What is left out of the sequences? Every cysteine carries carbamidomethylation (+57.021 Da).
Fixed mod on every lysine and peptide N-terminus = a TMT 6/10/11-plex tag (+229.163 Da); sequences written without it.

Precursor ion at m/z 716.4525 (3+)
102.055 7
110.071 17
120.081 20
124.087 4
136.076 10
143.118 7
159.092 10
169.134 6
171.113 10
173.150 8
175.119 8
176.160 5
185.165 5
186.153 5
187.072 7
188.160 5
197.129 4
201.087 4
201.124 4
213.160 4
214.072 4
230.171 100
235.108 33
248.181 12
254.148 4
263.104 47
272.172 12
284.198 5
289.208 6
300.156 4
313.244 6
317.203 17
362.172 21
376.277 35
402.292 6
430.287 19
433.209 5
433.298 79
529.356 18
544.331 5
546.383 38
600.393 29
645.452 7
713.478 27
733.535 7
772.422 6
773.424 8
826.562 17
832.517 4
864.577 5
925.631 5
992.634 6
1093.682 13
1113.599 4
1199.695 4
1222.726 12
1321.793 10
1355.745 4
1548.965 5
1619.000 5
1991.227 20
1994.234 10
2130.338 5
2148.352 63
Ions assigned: 376.277 [y1], 733.535 [y2], 864.577 [y3], 992.634 [y4], 1093.682 [y5], 1222.726 [y6], 1321.793 [y7], 1619.000 [y10], 317.203 [b1], 430.287 [b2], 529.356 [b3], 600.393 [b4], 713.478 [b5], 826.562 [b6], 925.631 [b7], 289.208 [a1], 402.292 [a2], 284.198 [int LVA], 102.055 [imm. E], 230.171 [whole tag]
Assignment: SLVALLVETQMKK
Posterior probability: 99%
Modified residues: only the fixed ones
Elemental formula: C89[13C]12H178N19[15N]3O25S
Calculated mass: 2146.3368 Da
Precursor error: -0.5 ppm
Explained intensity: 39%
Bond coverage: 12 of 12
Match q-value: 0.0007
Order not shown by the fragments: none

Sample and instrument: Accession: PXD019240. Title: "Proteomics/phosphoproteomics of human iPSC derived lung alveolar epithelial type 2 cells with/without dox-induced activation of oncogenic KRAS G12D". Source organism: Homo sapiens. The sample: strain: iPSC line with NKX2-1 GFP and SFTPC tdTomato reporters; material: iPSC-derived alveolar epithelial type 2 cells; genotype: doxycycline-inducible KRAS G12D in AAVS1; extract: whole proteome; tmt mix: doxycycline vs vehicle. The peptides come from proteins digested with trypsin. The mass spectrometer was Q Exactive HF-X. Fragment m/z values are singly charged equivalents where a charge could be assigned, and as recorded otherwise.